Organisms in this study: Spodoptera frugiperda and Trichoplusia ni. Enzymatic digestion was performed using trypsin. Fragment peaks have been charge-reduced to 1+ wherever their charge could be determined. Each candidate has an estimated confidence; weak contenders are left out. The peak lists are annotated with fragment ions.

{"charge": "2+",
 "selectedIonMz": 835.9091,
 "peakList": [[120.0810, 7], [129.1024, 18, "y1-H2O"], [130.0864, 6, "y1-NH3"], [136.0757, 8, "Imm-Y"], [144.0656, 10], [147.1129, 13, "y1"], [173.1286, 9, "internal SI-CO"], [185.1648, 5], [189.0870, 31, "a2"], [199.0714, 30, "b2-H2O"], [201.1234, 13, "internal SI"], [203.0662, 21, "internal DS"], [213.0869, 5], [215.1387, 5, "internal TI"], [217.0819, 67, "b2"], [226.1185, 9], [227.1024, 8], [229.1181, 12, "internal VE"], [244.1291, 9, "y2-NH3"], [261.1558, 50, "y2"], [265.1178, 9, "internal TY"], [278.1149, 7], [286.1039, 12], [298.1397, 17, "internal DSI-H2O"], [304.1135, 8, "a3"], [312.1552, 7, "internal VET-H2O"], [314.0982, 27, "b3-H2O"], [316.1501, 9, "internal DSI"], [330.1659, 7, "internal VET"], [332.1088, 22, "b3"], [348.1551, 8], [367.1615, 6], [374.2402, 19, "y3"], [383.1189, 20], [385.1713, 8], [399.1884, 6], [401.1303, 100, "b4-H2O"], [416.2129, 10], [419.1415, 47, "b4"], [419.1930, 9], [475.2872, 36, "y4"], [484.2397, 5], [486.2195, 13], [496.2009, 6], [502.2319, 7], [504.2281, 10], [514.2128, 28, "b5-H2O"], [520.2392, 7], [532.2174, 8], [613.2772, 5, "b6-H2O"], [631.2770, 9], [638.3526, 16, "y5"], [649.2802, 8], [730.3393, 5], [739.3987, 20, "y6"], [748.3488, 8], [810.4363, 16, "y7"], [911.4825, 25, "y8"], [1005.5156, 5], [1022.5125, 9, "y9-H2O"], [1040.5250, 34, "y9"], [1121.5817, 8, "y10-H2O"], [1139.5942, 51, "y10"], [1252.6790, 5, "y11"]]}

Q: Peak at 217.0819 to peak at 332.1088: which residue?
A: The match is aspartate (D): gap 115.0269, residue mass 115.0269.

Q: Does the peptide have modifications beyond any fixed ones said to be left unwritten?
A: The answer is no.

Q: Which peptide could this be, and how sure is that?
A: DTDSIVETATYTINK [very strong, 99%]

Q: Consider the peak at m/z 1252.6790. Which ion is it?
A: mz=1252.6790; ion=y11; description=the last 11 residues (IVETATYTINK), charge 1+

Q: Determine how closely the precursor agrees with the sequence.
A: We calculate m/z 835.9096, so the error is -0.6 ppm.

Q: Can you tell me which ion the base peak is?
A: It is b4-H2O at m/z 401.1303: the first 4 residues (DTDS), charge 1+ after loss of water.

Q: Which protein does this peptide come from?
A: Nucleolar protein 11 (LOC118272354, A0A9R0EMV1, Spodoptera frugiperda), residues 145 to 159.